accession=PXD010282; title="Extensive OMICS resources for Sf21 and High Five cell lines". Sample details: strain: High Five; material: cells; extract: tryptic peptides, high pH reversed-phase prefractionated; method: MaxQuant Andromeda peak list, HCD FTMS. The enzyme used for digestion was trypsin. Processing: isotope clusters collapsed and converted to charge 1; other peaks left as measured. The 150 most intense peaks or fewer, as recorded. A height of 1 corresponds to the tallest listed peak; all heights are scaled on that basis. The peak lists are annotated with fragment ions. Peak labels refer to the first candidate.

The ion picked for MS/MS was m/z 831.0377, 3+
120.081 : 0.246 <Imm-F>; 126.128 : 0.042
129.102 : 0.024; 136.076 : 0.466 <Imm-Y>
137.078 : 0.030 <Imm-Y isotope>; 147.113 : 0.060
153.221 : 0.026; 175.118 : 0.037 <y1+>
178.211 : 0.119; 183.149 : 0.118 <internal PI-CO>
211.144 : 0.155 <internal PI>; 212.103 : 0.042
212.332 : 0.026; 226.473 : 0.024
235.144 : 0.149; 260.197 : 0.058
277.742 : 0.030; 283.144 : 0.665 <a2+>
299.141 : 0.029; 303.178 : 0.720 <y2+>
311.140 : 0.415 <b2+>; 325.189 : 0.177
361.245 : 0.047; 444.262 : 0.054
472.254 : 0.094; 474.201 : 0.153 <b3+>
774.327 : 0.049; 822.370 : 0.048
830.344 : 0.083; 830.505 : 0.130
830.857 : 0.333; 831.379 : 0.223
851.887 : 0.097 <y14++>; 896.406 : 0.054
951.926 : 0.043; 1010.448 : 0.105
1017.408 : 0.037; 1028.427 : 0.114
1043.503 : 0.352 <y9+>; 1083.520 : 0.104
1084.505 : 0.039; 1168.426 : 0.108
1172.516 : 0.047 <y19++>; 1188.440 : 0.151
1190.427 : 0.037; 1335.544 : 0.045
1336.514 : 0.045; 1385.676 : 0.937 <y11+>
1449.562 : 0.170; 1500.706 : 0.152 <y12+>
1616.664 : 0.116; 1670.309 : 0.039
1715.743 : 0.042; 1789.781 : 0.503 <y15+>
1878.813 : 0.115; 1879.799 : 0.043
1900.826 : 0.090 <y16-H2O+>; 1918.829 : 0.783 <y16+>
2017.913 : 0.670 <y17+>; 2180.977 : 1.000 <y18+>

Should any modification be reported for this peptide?
Yes. Reportable: carbamidomethylation on C16.

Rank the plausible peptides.
FYYVESSDDWRPSPIC[+57.0215]ADQR (almost certain)

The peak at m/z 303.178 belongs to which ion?
m/z 303.178 corresponds to y2+, i.e. the last 2 residues (QR), charge 1+.

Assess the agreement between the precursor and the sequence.
Calculated m/z: 831.0376; error: +0.1 ppm.

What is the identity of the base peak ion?
m/z 2180.977 is y18+: the last 18 residues (YVESSDDWRPSPICADQR), charge 1+.

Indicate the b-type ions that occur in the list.
b2 and b3.